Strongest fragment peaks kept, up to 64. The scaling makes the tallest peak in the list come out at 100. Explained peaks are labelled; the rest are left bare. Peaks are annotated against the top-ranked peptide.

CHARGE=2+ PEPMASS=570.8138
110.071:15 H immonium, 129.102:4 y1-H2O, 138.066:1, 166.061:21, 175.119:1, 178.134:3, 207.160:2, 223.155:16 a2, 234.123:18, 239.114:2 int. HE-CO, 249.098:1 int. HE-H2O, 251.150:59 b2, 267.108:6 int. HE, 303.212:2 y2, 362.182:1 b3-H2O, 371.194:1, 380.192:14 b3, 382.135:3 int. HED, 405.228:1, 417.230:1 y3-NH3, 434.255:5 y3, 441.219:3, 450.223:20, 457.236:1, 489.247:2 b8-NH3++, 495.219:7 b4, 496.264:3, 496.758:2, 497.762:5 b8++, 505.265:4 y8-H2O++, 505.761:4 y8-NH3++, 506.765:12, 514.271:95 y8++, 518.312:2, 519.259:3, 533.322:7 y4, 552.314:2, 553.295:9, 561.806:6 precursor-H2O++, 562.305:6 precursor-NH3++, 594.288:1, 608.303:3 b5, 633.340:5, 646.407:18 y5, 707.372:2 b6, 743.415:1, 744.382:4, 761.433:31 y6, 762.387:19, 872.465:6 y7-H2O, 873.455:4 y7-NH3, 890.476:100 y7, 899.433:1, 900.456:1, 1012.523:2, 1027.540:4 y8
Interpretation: LHEDLVMRK
Match confidence: 99%
Modified residues: none
Chemical formula: C49H85N15O14S
Monoisotopic mass: 1139.6121 Da
Share of listed intensity explained: 76%
Cleavages seen: 8 of 8
Source protein: Small ribosomal subunit protein uS3 (rpsC, B2UMT3)
Residues: 33-41
Organism: Akkermansia muciniphila
Residues whose order the peaks leave open: none

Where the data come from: Organism: Akkermansia muciniphila ATCC BAA-835. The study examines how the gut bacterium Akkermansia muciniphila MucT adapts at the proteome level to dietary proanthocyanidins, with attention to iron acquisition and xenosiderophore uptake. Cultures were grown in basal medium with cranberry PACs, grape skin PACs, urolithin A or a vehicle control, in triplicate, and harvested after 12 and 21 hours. The sample: strain: MucT (ATCC BAA-835); material: cells; medium: basal medium; treatment: vehicle control; time: 21 h. Digested with trypsin. Acquired on Orbitrap Exploris 480 with HCD.